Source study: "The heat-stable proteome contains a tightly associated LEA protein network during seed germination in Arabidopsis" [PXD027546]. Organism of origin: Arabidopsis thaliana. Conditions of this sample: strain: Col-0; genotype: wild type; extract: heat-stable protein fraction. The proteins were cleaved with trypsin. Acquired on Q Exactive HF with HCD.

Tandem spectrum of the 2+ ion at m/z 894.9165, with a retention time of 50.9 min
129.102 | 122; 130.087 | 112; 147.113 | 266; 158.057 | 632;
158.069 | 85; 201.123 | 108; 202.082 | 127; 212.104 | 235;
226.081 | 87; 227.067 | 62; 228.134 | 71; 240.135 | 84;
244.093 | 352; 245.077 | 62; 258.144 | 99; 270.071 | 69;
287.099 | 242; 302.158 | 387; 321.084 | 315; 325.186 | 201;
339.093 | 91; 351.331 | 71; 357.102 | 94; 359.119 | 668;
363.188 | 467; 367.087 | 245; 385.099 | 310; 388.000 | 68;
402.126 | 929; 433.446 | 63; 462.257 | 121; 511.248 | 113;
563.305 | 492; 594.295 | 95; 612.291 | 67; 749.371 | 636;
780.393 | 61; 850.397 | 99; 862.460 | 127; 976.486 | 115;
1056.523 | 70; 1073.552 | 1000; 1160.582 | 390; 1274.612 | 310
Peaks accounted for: y1+ 147.11, y3+ 363.19, y4+ 462.26, y5+ 563.31, y7+ 749.37, y8+ 862.46, y10+ 1073.55, y11+ 1160.58, b1+ 158.06, b2+ 287.10, b3+ 402.13, y1-H2O+ 129.10, y1-NH3+ 130.09, y2-H2O+ 258.14, y10-NH3+ 1056.52, b2-NH3+ 270.07, b3-NH3+ 385.10, int(TV) 201.12, int(NS) 202.08, int(PN) 212.10, int(ED-H2O) 227.07, int(IN) 228.13, int(ED) 245.08, int(PNL) 325.19, int(PNLGE) 511.25
Putative peptide: [+43.0058]-NEDINSPNLGETVSEK [favoured, 80%]
Precursor neutral mass: 1787.818 Da